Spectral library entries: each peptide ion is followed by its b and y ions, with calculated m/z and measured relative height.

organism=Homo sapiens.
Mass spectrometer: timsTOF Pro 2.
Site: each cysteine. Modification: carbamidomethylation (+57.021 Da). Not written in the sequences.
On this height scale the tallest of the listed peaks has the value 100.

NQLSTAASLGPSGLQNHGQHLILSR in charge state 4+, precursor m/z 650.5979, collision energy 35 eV
488.319 29 (y4) / 736.908 65 (y13 2+) / 738.462 27 (y6) /
780.424 68 (y14 2+) / 828.950 42 (y15 2+) / 857.461 72 (y16 2+) /
923.542 35 (y8) / 957.519 66 (y18 2+) / 993.037 100 (y19 2+) /
1028.556 46 (y20 2+)

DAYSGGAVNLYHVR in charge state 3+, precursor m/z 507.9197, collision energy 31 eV
274.187 53 (y2) / 344.200 57 (y5 2+) / 350.135 32 (b3) /
401.222 37 (y6 2+) / 411.246 71 (y3) / 437.167 39 (b4) /
450.756 40 (y7 2+) / 514.785 30 (y9 2+) / 551.210 15 (b6) /
574.310 66 (y4) / 586.812 42 (y11 2+) / 668.344 22 (y12 2+) /
687.394 37 (y5) / 721.315 29 (b8) / 801.437 100 (y6) /
900.505 45 (y7) / 971.542 27 (y8) / 1028.564 5 (y9) /
1085.585 18 (y10) / 1172.617 20 (y11)

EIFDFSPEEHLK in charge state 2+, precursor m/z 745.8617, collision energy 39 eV
243.134 74 (b2) / 260.197 96 (y2) / 505.229 100 (b4) /
526.298 45 (y4) / 652.298 75 (b5) / 655.341 81 (y5) /
739.330 45 (b6) / 752.394 44 (y6) / 839.426 90 (y7) /
986.494 39 (y8) / 1101.521 29 (y9) / 1248.589 66 (y10)

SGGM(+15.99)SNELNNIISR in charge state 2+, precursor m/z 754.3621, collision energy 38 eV
262.151 54 (y2) / 349.118 60 (b4) / 375.235 81 (y3) /
436.150 44 (b5) / 488.319 46 (y4) / 550.193 57 (b6) /
602.362 100 (y5) / 679.235 20 (b7) / 716.405 96 (y6) /
792.319 36 (b8) / 829.489 73 (y7) / 906.362 5 (b9) /
958.532 92 (y8) / 1020.405 49 (b10) / 1072.575 25 (y9) /
1133.489 28 (b11) / 1159.607 52 (y10) / 1246.573 20 (b12) /
1306.642 40 (y11)

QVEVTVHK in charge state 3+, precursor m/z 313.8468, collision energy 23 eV
284.172 100 (y2) / 357.177 37 (b3) / 484.288 69 (y4) /
583.356 59 (y5) / 712.399 46 (y6)

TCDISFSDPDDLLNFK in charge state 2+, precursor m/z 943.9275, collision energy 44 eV
262.086 35 (b2) / 294.181 31 (y2) / 377.113 43 (b3) /
408.224 51 (y3) / 490.197 34 (b4) / 521.308 18 (y4) /
577.229 36 (b5) / 634.392 43 (y5) / 724.297 21 (b6) /
749.419 28 (y6) / 811.329 37 (b7) / 864.446 49 (y7) /
926.356 4 (b8) / 961.499 100 (y8) / 1076.526 48 (y9) /
1163.558 28 (y10) / 1253.463 23 (b11) / 1310.626 36 (y11) /
1366.547 26 (b12) / 1397.658 29 (y12) / 1479.631 13 (b13) /
1510.742 15 (y13) / 1593.674 15 (b14) / 1625.769 17 (y14)